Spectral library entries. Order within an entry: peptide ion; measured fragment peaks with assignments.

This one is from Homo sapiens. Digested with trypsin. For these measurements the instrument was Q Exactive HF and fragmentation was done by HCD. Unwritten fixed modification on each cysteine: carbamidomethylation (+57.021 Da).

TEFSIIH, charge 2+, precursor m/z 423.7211
moz:156.077 | rel:1000 | annotation:y1 / moz:203.103 | rel:745 | annotation:a2 / moz:120.081 | rel:686 | annotation:immonium F / moz:269.161 | rel:334 | annotation:y2 / moz:110.072 | rel:330 | annotation:immonium H / moz:140.071 | rel:308 / moz:231.098 | rel:254 | annotation:b2 / moz:330.181 | rel:198 | annotation:internal-FSI-H2O / moz:168.066 | rel:184 / moz:185.092 | rel:159
moz:469.276 | rel:99 | annotation:y4 / moz:267.149 | rel:90 / moz:129.103 | rel:85 / moz:616.345 | rel:85 | annotation:y5 / moz:101.072 | rel:81 / moz:136.076 | rel:81 / moz:348.192 | rel:70 | annotation:internal-FSI / moz:201.124 | rel:69 | annotation:internal-SI / moz:251.151 | rel:66 | annotation:y2-H2O / moz:235.108 | rel:66 | annotation:internal-FS
moz:504.282 | rel:61 / moz:147.113 | rel:60 / moz:102.056 | rel:57 | annotation:immonium E / moz:159.077 | rel:53 / moz:130.087 | rel:44 / moz:551.282 | rel:43 / moz:158.081 | rel:42 / moz:258.145 | rel:39 / moz:229.119 | rel:37 / moz:276.135 | rel:37
moz:698.352 | rel:36 / moz:187.144 | rel:33 / moz:276.155 | rel:32 / moz:207.114 | rel:32 | annotation:internal-FS-CO / moz:231.113 | rel:29 / moz:213.087 | rel:22 | annotation:b2-H2O / moz:346.140 | rel:22 / moz:103.055 | rel:21 / moz:631.378 | rel:21 / moz:173.129 | rel:20 | annotation:internal-SI-CO
moz:387.187 | rel:20 / moz:170.045 | rel:20 / moz:211.753 | rel:19 / moz:183.113 | rel:19 | annotation:internal-SI-H2O / moz:382.245 | rel:19 | annotation:y3 / moz:433.280 | rel:18 / moz:217.097 | rel:17 | annotation:internal-FS-H2O / moz:199.181 | rel:17 / moz:156.070 | rel:16 / moz:120.076 | rel:15
moz:175.119 | rel:15 / moz:112.076 | rel:15 / moz:183.149 | rel:14 / moz:203.092 | rel:14 / moz:167.082 | rel:13 / moz:186.077 | rel:13 / moz:211.763 | rel:13 / moz:598.337 | rel:12 | annotation:y5-H2O / moz:233.129 | rel:11 / moz:235.119 | rel:11
moz:169.134 | rel:11 / moz:757.034 | rel:10 / moz:295.143 | rel:10 / moz:407.229 | rel:10
Certainty: 0.99